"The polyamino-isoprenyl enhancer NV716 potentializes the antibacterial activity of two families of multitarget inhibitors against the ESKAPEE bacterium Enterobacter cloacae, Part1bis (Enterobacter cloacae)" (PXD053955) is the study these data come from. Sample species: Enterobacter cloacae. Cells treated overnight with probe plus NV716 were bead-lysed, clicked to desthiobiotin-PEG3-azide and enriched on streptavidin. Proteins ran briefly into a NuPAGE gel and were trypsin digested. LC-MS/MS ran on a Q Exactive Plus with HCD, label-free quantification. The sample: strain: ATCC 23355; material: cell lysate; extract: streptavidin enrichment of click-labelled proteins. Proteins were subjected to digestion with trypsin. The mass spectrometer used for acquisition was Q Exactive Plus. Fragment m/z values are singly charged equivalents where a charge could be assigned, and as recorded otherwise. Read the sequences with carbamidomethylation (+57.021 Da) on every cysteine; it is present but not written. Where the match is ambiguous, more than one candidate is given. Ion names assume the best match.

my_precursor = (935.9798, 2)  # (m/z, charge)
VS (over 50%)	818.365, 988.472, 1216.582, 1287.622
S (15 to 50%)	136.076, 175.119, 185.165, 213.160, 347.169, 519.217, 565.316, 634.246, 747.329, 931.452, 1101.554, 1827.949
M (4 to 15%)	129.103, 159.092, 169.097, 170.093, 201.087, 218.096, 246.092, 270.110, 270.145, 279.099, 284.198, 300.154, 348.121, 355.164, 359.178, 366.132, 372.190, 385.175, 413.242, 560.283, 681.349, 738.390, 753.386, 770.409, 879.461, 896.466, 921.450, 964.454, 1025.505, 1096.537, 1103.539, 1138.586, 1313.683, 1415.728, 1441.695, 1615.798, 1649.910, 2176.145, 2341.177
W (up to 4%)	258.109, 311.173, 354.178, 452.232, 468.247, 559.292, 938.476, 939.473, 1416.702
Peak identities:
175.119,y1
185.165,a2
201.087,int(AE)
213.160,b2
284.198,b3
300.154,int(ADL)
347.169,y3
354.178,int(AEK[+43.0058]-18)
372.190,int(AEK[+43.0058])
413.242,b4
519.217,y5
634.246,y6
747.329,y7
753.386,b7-17
770.409,b7
818.365,y8
931.452,y9
988.472,y10
1101.554,y11
1216.582,y12
1287.622,y13
1441.695,y14-17
Leading candidate: VLAEK[+43.0058]ADLGIALDGDGDR
Posterior probability: 0.90
Modified residues: carbamylation on K5
Chemical formula: C78H131N23O30
Theoretical neutral mass: 1869.9432 Da
Bond coverage: 14 of 17
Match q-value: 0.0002